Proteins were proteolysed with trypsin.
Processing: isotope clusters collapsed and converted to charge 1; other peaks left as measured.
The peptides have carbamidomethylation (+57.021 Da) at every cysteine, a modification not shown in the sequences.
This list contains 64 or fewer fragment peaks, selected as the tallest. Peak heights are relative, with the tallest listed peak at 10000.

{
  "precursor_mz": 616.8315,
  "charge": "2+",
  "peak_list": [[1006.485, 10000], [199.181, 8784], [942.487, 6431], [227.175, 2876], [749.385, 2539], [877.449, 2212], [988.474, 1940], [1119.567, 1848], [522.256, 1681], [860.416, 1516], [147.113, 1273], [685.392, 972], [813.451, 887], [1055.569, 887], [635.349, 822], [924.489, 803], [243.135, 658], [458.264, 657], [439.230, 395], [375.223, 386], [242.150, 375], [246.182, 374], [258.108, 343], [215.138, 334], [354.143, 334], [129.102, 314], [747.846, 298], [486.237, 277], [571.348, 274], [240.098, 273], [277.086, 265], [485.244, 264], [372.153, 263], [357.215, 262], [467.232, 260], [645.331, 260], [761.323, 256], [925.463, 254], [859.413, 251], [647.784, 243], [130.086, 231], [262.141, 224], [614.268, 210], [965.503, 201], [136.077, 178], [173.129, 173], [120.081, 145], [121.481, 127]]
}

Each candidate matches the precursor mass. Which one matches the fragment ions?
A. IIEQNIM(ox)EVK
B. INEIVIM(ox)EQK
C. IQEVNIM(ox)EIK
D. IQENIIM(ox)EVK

A.

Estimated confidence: firm
Peak assignments: {"129.10": "y1-H2O", "130.09": "y1-NH3", "147.11": "y1", "199.18": "a2", "215.14": "internal IE-CO", "227.18": "b2", "240.10": "internal EQ-H2O", "243.14": "internal IE", "246.18": "y2", "258.11": "internal EQ", "277.09": "internal M(ox)E", "354.14": "internal EQN-H2O", "357.22": "y3-H2O", "372.15": "internal EQN", "375.22": "y3", "439.23": "y7++", "458.26": "y4-CH4SO", "522.26": "y4", "571.35": "y5-CH4SO", "635.35": "y5", "685.39": "y6-CH4SO", "749.39": "y6", "813.45": "y7-CH4SO", "860.42": "y7-NH3", "877.45": "y7", "942.49": "y8-CH4SO", "988.47": "y8-H2O", "1006.49": "y8", "1055.57": "y9-CH4SO", "1119.57": "y9"}